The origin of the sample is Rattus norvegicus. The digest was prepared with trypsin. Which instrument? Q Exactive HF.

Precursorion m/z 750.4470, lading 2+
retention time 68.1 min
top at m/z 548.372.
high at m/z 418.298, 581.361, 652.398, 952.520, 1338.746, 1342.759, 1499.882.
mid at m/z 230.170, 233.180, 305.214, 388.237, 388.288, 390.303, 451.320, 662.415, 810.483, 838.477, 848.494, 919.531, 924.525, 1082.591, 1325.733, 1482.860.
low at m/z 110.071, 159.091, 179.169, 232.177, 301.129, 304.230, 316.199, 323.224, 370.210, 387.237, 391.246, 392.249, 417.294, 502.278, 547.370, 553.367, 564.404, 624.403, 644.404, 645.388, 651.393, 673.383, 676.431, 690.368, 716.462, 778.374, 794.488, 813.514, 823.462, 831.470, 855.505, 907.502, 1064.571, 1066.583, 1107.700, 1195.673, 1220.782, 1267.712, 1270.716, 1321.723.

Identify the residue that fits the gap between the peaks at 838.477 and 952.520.
The residue matching the gap of 114.043 is asparagine (N), residue mass 114.043.

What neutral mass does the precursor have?
Using (m/z − 1.00728) × 2, the mass is 1498.879 Da.

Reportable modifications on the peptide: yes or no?
Yes, it bears a TMTpro tag on the N-terminus and a TMTpro tag on K7.

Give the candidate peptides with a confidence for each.
[+304.2071]-LYAWNPK[+304.2071]
Estimated probability: 99%

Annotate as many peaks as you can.
159.091 -> imm W | 301.129 -> internal-WN | 305.214 -> cleaved tag | 390.303 -> a1+ | 418.298 -> b1+ | 451.320 -> y1+ | 548.372 -> y2+ | 553.367 -> a2+ | 581.361 -> b2+ | 624.403 -> a3+ | 644.404 -> y3-H2O+ | 645.388 -> y3-NH3+ | 652.398 -> b3+ | 662.415 -> y3+ | 810.483 -> a4+ | 831.470 -> y4-NH3+ | 838.477 -> b4+ | 848.494 -> y4+ | 919.531 -> y5+ | 924.525 -> a5+ | 952.520 -> b5+ | 1082.591 -> y6+ | 1499.882 -> p+

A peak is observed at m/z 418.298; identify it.
m/z 418.298 is due to b1+, that is, the first residue (L), charge 1+.

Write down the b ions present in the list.
b1, b2, b3, b4 and b5.

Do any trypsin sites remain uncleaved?
Zero.

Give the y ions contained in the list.
y1, y2, y3, y4, y5 and y6.